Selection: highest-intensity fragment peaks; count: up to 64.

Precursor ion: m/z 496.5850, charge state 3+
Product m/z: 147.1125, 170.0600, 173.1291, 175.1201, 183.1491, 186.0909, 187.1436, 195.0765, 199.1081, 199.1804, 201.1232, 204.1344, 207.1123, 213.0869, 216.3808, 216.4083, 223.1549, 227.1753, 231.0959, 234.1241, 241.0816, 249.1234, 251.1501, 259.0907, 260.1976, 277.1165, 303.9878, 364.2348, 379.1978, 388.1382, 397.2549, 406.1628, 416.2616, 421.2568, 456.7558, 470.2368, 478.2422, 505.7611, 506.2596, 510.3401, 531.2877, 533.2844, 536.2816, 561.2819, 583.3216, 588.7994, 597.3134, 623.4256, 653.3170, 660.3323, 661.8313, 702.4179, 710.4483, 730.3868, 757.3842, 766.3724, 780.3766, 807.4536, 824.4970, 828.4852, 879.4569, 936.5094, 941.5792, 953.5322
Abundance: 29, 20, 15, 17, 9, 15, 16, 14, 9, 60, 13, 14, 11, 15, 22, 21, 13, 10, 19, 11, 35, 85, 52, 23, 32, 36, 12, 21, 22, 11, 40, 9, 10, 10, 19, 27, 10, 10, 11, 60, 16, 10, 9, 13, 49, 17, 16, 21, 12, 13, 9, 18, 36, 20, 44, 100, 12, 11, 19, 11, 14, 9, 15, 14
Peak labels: {"147.1125": "y1 +K", "260.1976": "y2 +L", "397.2549": "y3 +H", "510.3401": "y4 +L", "623.4256": "y5 +L", "710.4483": "y6 +S", "824.4970": "y7 +N", "953.5322": "y8 +E", "277.1165": "b2 +FE", "406.1628": "b3 +E", "936.5094": "y8-NH3", "533.2844": "y9-NH3++", "597.3134": "y10-H2O++", "661.8313": "y11-H2O++", "249.1234": "a2", "364.2348": "internal-LLH"}
Candidate: FEEEENSLLHLK
Confidence in the match: 99%
Competing matches: n/a
PTMs: none; Molecular formula: C66H102N16O23; Calculated monoisotopic mass: 1486.7304 Da; Mass error: +1.9 ppm; Intensity explained: 32%; Bonds covered: 10 of 11; Protein's organism: Bos taurus; Measured neutral mass: 1486.733 Da

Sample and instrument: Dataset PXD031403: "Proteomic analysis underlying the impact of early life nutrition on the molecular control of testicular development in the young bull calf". The sample was prepared from Bos taurus. Experimental condition: material: testes parenchyma. Digested with trypsin. The spectra come from Q Exactive, and fragmentation was by HCD.